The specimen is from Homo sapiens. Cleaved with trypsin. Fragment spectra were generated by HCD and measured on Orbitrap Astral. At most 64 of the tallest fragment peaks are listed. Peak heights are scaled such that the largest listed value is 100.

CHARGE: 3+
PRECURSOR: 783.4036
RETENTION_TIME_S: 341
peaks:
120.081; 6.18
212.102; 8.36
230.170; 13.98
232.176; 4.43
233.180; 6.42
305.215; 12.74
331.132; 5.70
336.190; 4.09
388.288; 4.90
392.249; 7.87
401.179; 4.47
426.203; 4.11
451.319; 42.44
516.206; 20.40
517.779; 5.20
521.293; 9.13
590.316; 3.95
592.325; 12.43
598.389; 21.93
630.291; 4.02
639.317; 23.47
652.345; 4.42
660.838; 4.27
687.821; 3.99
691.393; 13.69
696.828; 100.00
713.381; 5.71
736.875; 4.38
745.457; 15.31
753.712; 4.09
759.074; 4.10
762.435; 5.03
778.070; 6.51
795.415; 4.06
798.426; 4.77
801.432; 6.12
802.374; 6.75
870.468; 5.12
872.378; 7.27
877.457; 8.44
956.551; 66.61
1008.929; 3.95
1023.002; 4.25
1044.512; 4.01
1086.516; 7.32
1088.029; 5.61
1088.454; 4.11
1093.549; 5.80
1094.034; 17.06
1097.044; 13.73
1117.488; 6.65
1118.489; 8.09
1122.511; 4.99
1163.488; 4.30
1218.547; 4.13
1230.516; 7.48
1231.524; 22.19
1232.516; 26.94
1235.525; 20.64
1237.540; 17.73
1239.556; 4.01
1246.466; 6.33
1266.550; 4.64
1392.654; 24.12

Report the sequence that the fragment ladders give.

Precursor m/z 783.4036, charge 3+, neutral mass 2347.189 Da.

From the C-terminus, the y series, with water plus one proton (19.018) as its origin:
y1 451.319: +432.301 = K(+304.21)
y2 598.389: +147.070 = F
y3 745.457: +147.068 = F
y5 956.551: +211.094 = a gap (could be N + P, in either order)
Remainder from the last y ion to MH+: 1391.65 = a stretch of undetermined residues

Take a proton (1.007) as the start and read the b series from the N-terminus:
b1 392.249: +391.242 = S with the terminal +304.21
b2 521.293: +129.044 = E
b3 592.325: +71.032 = A
b4 691.393: +99.068 = V
b5 762.435: +71.042 = A
b6 877.457: +115.022 = D
b 1392.654: +515.197 = a stretch of undetermined residues

Result: (+304.21)-SEAVAD[515.197 Da][211.094 Da]FFK(+304.21), incomplete where a mass is shown.

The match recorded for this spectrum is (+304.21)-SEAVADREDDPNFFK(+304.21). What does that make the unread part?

515.197 = REDD (calculated 515.198)
211.094 = PN (calculated 211.096)
The whole peptide comes to 2347.194 Da, against 2347.189 measured.

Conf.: confident, 99%
Explained peaks:
mz,ion
451.32,y1
598.39,y2
745.46,y3
956.55,y5
392.25,b1
521.29,b2
592.33,b3
691.39,b4
762.44,b5
877.46,b6
639.32,b9++
1392.65,b10
696.83,b10++
802.37,b12++
687.82,b10-H2O++
212.10,int PN
401.18,int DRE
516.21,int DRED
120.08,F immonium
305.22,intact tag